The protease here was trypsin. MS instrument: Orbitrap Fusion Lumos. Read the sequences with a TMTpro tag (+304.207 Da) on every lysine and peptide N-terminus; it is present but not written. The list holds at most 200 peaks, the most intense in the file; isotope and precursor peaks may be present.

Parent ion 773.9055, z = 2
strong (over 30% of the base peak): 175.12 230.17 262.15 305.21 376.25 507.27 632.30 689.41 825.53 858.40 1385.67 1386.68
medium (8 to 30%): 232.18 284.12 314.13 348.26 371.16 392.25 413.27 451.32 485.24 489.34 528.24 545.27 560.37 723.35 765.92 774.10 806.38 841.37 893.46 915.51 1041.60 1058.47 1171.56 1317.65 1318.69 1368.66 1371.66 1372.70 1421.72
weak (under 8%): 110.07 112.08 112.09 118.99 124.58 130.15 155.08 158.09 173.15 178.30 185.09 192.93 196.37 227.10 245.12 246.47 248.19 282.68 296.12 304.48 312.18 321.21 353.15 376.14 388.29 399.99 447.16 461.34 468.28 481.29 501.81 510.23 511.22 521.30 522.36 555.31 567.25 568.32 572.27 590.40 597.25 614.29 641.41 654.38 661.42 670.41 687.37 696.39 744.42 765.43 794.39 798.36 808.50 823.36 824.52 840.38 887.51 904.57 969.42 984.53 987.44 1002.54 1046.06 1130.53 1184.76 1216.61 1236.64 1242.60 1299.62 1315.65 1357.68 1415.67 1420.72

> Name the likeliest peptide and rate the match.
AIAEPESPGESR [99%]

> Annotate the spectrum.
imm. R-NH3 = 112.09 | PG internal = 155.08 | y1-NH3 = 158.09 | y1 = 175.12 | SP internal = 185.09 | EP internal = 227.10 | y2-NH3 = 245.12 | y2 = 262.15 | PGE internal = 284.12 | PES-H2O internal = 296.12 | intact tag = 305.21 | PES internal = 314.13 | a1 = 348.26 | ESPG internal = 371.16 | b1 = 376.25 | a2 = 461.34 | b2 = 489.34 | y5-NH3 = 528.24 | y5 = 545.27 | b3 = 560.37 | PESPGE internal = 597.25 | y6-H2O = 614.29 | y6 = 632.30 | a4 = 661.42 | b4 = 689.41 | y8-H2O = 840.38 | y8-NH3 = 841.37 | y8 = 858.40 | a6 = 887.51 | b6 = 915.51 | y9-H2O = 969.42 | b7-H2O = 984.53 | y9 = 987.44 | b7 = 1002.54 | y10 = 1058.47 | y11 = 1171.56 | b11 = 1372.70